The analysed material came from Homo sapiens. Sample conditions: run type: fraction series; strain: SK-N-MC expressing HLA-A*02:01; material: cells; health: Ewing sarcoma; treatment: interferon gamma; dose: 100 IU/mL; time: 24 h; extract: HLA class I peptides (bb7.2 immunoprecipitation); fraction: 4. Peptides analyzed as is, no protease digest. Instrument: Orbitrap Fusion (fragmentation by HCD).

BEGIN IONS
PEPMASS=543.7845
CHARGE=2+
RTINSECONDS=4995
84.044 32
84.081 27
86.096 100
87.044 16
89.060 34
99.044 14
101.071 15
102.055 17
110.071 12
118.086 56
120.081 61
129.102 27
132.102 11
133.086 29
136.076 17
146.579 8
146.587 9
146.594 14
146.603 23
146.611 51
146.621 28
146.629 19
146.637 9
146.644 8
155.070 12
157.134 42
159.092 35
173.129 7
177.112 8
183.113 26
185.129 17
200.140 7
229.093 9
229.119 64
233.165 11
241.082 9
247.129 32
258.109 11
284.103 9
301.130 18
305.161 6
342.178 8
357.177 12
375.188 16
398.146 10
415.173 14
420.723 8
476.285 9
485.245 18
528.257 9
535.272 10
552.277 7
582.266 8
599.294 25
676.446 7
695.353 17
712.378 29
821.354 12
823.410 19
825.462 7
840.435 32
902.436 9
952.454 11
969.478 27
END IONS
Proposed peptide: AIWNNIQEV, 0.99
Formula: C49H75N13O15
Calculated mass: 1085.5506 Da
Mass error: +3.6 ppm
Bond coverage: 5 of 8
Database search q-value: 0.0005
Protein: Anoctamin-6 (ANO6, Q4KMQ2)
Protein positions: 616-624
Taxon: Homo sapiens
Precursor neutral mass: 1085.554 Da
Order not shown by the fragments: A1-I2, W3-N5
Fragment ions: 118.086 [y1], 247.129 [y2], 375.188 [y3], 902.436 [y7], 185.129 [b2], 599.294 [b5], 712.378 [b6], 840.435 [b7], 969.478 [b8], 229.119 [y2-H2O], 357.177 [y3-H2O], 582.266 [b5-NH3], 695.353 [b6-NH3], 823.410 [b7-NH3], 952.454 [b8-NH3], 157.134 [a2], 535.272 [prec-NH3++], 229.093 [int NN], 258.109 [int QE], 301.130 [int WN], 342.178 [int NNI], 415.173 [int WNN], 528.257 [int IWNN], 84.044 [imm E-H2O], 86.096 [imm L/I], 101.071 [imm Q], 102.055 [imm E], 159.092 [imm W]